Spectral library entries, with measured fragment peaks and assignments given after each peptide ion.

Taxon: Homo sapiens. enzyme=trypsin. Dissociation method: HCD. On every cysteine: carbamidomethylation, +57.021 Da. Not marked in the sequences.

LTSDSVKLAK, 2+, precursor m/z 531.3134
110.07 19
129.10 51 y1-H2O
130.09 14 y1-NH3
147.11 47 y1
175.12 15
187.14 23 a2
215.14 20 b2
218.15 11 y2
228.17 7
246.18 48
258.14 11
286.14 100
312.18 5
314.17 7
331.23 6 y3
345.25 30
357.21 13
385.21 15
424.25 6 y8++
459.33 4 y4
460.28 4
474.77 11 y9++
485.25 2
489.31 4
502.75 3
513.30 9
543.32 3
582.77 3
630.35 7
645.43 6 y6
666.82 2
685.32 5
695.32 3
695.82 4
701.38 4
717.38 5
726.35 4
727.41 4
760.46 8 y7
798.41 4
800.36 2
802.43 2
815.44 1
825.42 5
847.49 30 y8
930.53 2 y9-H2O
948.54 13 y9
958.52 2
987.47 1
993.48 1
P(correct): 0.99

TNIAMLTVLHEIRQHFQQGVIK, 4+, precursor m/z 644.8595
110.07 15 Imm-H
120.08 59 Imm-F
129.07 19
129.10 28 y1-H2O
147.11 24 y1
175.09 16 int AM-CO
203.08 16 int AM
216.10 100 b2
217.14 16
233.16 20
260.20 15 y2
284.16 23
312.16 6 b3-NH3
316.17 9 int IAM
329.18 12 b3
355.20 8
383.19 6 b4-NH3
399.21 5
407.27 2
416.29 3 y4
417.22 3 int AMLT
427.24 3
452.26 6
498.27 5
540.63 5 y13+++
540.96 7 b14+++
544.35 3 y5
578.33 6 y14+++
580.31 2
677.39 12 y11++
682.73 16 y17+++
683.06 22 y17+++ isotope
726.40 17 y18+++
741.91 13 y12++
750.08 19 y19+++
750.42 33 y19+++ isotope
810.44 38 y13++
866.99 28 y14++
867.49 33 y14++ isotope
916.52 20 y15++
967.04 44 y16++
989.59 9
1023.58 20 y17++
1052.07 5
1089.10 8 y18++
1105.60 1
1124.63 6 y19++
1125.12 10 y19++ isotope
1130.13 1
1240.70 2
1353.78 2 y11
1619.91 1
1620.90 1 b14
P(correct): 0.99

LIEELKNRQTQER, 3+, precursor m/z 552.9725
110.07 4
129.10 13
133.04 3
147.11 5
175.12 10 y1
199.18 36 a2
215.14 3 int IE-CO
227.18 8 b2
240.13 2
243.13 2 int IE
272.17 6
303.18 2
331.14 2
356.22 1 b3
374.22 2
466.24 3 y7++
467.71 3
471.58 5
477.58 3 y11+++
496.22 6
515.28 8 y12+++
530.29 6 y8++
586.83 13 y9++
626.30 2
627.30 2
642.84 2 y10-NH3++
651.35 21 y10++
698.35 2
706.87 10 y11-H2O++
707.36 11 y11-NH3++
715.87 100 y11++
772.41 27 y12++
848.35 1
888.38 2
914.45 2 y7-NH3
934.40 2
936.40 1
991.42 3
1256.62 2
P(correct): 0.99

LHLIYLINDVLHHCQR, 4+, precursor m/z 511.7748
110.07 40 Imm-H
120.08 7
136.07 40 Imm-Y
166.06 6
175.12 11 y1
199.18 8 int LI-CO
202.08 6 int ND-CO
223.15 10 a2
227.17 5 int LI
230.08 29 int ND
234.12 8
251.15 46 b2
329.14 27 int NDV
343.16 9 int IND
364.23 53 b3
369.16 40 y5++
425.71 24 y6++
463.20 29 y3
475.24 24 y7++
477.32 37 b4
527.29 17 int HLIY
532.75 27 y8++
581.26 22 y9-NH3++
589.77 100 y9++
600.26 73 y4
612.38 17 a5
640.38 70 b5
646.32 30 y10++
702.86 5 y11++
725.47 9 a6
737.32 61 y5
753.46 50 b6
820.52 2
850.40 30 y6
860.39 6
949.47 6 y7
1004.43 1
1064.50 3 y8
1178.54 3 y9
P(correct): 0.99

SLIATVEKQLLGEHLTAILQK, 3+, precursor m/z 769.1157
110.07 38 Imm-H
120.08 35
129.10 57 y1-H2O
130.09 16 y1-NH3
147.11 24 y1
173.13 100 a2
201.12 86 b2
240.13 16
242.15 10 int QL
257.16 13 y2-H2O
258.14 25 y2-NH3
275.17 15 y2
310.16 7
314.21 31 b3
367.23 4 b4-H2O
385.24 9 b4
388.25 18 y3
401.20 4 int ATVE
462.29 8 y8++
468.28 7 b5-H2O
483.33 2 y4-H2O
486.29 4 b5
501.34 6 y4
529.29 3
555.31 4 y10++
567.35 6 b6-H2O
572.37 7 y5
598.83 4
641.04 4
641.37 6
664.72 8 y18+++
665.05 11 y18+++ isotope
673.42 17 y6
702.75 14
760.42 9 b14++
786.50 12 y7
796.48 10 y14++
802.95 9
835.46 8
861.00 11 y15++
894.00 8 b17-H2O++
903.51 11
911.03 10
961.05 16 y17++
996.57 23 y18++
1052.61 4 y9
1053.12 8 y19++
1053.62 16 y19++ isotope
1070.61 7
1083.64 4 b10
1109.63 24 y10
1196.64 5
1222.71 13 y11
1266.62 3
1317.78 3 y12-H2O
1319.73 4
1335.79 9 y12
1382.78 3 b13
1420.77 3
1446.83 6 y13-NH3
1463.85 6 y13
1533.86 3
1604.89 3
1717.98 3
P(correct): 0.99

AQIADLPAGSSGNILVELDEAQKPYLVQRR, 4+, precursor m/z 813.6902
110.07 17
136.08 22 Imm-Y
141.10 27 int PA-CO
169.10 24 int PA
175.12 15 y1
183.08 27 b2-NH3
200.10 100 b2
201.12 10
223.11 23
226.12 12 int PAG
242.15 10 int QI
251.10 9
300.16 34 int IAD
313.15 7 int PAGS
313.19 31 b3
371.19 5
384.22 6 b4
385.25 6
411.19 6
428.22 6 int QIAD
458.22 5
458.72 7
481.24 6 b5-H2O
499.25 18 b5
554.22 4
567.31 5
571.25 9
576.31 4
584.34 6 a6
612.34 13 b6
629.87 7 y10++
657.37 10
684.33 11
694.39 23 y11++
751.91 12 y12++
778.37 10
779.37 10
797.42 4
872.97 36 y14++
880.81 84 y24+++
922.50 53 y15++
979.05 67 y16++
1029.52 7
1035.59 16 y17++
1092.61 8 y18++
1121.12 22 y19++
1164.64 23 y20++
1236.67 55 y22++
1272.18 37 y23++
1311.70 5 y24-H2O++
1320.71 36 y24++
1409.76 2
1410.77 2
1435.26 1
1523.86 2
P(correct): 0.99